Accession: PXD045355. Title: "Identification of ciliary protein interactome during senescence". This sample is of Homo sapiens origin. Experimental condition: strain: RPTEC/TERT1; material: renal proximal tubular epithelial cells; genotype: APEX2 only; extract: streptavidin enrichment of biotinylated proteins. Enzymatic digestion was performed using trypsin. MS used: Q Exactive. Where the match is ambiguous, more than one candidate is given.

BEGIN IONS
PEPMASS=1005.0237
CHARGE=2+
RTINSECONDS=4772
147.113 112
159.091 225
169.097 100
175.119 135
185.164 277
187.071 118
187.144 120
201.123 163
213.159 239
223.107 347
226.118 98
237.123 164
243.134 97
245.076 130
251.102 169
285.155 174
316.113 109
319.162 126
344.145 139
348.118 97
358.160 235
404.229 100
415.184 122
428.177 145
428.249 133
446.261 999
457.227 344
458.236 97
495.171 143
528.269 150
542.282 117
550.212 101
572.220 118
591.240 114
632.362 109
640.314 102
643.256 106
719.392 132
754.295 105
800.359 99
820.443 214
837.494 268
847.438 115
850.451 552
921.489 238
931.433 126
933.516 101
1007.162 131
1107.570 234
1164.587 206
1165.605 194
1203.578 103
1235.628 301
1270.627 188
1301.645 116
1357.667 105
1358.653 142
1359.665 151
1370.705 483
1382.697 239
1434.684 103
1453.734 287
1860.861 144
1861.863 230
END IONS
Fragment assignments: 147.11 = y1, 446.26 = y4, 632.36 = y6, 719.39 = y7, 820.44 = y8, 933.52 = y9, 1164.59 = y11, 1235.63 = y12, 1382.70 = y13, 1453.73 = y14, 213.16 = b2, 457.23 = b4, 428.25 = y4-H2O, 1359.67 = b13-H2O, 185.16 = a2, 344.15 = internal EDV, 358.16 = internal IED, 415.18 = internal EDVA
Best hit: VIEDVAFAC[Carbamidomethyl]ALTSSVPTTK [strong, 90%]
PTMs: carbamidomethylation on C9
Formula: C88H145N21O30S
Error: +7.0 ppm
Share of listed intensity explained: 37%
Bonds covered: 12 of 18
Protein match: Helicase-like transcription factor (HLTF, Q14527)
Precursor neutral mass: 2008.033 Da